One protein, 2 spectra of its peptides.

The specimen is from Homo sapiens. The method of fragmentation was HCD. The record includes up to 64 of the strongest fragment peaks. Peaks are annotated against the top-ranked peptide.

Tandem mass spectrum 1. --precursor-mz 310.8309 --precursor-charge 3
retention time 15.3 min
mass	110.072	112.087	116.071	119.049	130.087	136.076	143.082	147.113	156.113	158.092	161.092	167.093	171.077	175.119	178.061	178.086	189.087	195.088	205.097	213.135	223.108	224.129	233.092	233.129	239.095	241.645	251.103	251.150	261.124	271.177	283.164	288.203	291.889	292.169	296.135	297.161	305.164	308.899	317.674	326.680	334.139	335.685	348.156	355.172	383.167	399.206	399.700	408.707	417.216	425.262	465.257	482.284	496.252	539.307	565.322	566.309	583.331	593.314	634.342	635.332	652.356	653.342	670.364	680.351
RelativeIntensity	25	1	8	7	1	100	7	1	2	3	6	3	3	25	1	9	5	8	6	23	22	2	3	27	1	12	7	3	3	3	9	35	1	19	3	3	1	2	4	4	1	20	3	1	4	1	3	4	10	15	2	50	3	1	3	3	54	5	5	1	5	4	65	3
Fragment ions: 175.12 [y1 +R] | 288.20 [y2 +L] | 425.26 [y3 +H] | 213.14 [y3^2+] | 482.28 [y4 +G] | 241.65 [y4^2+] | 583.33 [y5 +T] | 292.17 [y5^2+] | 670.36 [y6 +S] | 335.69 [y6^2+] | 417.22 [y7^2+ +Y] | 261.12 [b2 +PY] | 348.16 [b3 +S] | 158.09 [y1-NH3] | 271.18 [y2-NH3] | 465.26 [y4-NH3] | 565.32 [y5-H2O] | 566.31 [y5-NH3] | 283.16 [y5-H2O^2+] | 652.36 [y6-H2O] | 653.34 [y6-NH3] | 326.68 [y6-H2O^2+] | 408.71 [y7-NH3^2+] | 233.13 [a2] | 161.09 [ST-CO internal] | 167.09 [GH-CO internal] | 171.08 [ST-H2O internal] | 189.09 [ST internal] | 195.09 [GH internal] | 223.11 [YS-CO internal] | 233.09 [YS-H2O internal] | 251.10 [YS internal] | 251.15 [HL internal] | 296.14 [TGH internal] | 383.17 [STGH internal] | 110.07 [imm. H] | 112.09 [imm. R-NH3] | 136.08 [imm. Y]
Possible peptides:
- PYSTGHLR (99%)

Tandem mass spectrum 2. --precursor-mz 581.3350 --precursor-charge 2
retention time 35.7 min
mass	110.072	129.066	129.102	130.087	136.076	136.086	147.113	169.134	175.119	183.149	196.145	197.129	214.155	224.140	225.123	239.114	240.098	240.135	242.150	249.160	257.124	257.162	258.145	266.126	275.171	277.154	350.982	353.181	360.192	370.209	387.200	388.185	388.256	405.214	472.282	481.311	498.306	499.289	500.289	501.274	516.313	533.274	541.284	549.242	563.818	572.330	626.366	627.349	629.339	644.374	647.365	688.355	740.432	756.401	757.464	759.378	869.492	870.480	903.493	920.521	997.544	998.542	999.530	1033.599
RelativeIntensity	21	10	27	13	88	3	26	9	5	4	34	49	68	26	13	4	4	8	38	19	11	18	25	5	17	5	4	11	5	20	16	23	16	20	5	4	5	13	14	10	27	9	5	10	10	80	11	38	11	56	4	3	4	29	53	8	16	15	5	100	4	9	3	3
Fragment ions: 147.11 [y1 +K] | 275.17 [y2 +Q] | 388.26 [y3 +L] | 516.31 [y4 +Q] | 644.37 [y5 +Q] | 757.46 [y6 +L] | 920.52 [y7 +Y] | 1033.60 [y8 +L] | 242.15 [b2 +QL] | 405.21 [b3 +Y] | 129.10 [y1-H2O] | 130.09 [y1-NH3] | 257.16 [y2-H2O] | 258.15 [y2-NH3] | 498.31 [y4-H2O] | 499.29 [y4-NH3] | 627.35 [y5-NH3] | 740.43 [y6-NH3] | 903.49 [y7-NH3] | 224.14 [b2-H2O] | 225.12 [b2-NH3] | 387.20 [b3-H2O] | 388.19 [b3-NH3] | 500.29 [b4-H2O] | 501.27 [b4-NH3] | 756.40 [b6-H2O] | 869.49 [b7-H2O] | 870.48 [b7-NH3] | 997.54 [b8-H2O] | 998.54 [b8-NH3] | 214.16 [a2] | 572.33 [parent-H2O^2+] | 249.16 [LY-CO internal] | 257.12 [QQ internal] | 277.15 [LY internal] | 370.21 [LQQ internal] | 533.27 [YLQQ internal] | 136.08 [imm. Y]
Possible peptides:
- QLYLQQLQK (99%)

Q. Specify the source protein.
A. Bromodomain-containing protein 4 (BRD4, O60885).

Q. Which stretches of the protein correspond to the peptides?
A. QLYLQQLQK (929-937), PYSTGHLR (1053-1060).

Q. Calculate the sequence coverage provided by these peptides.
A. 1% of the protein: 17 of 1362 residues.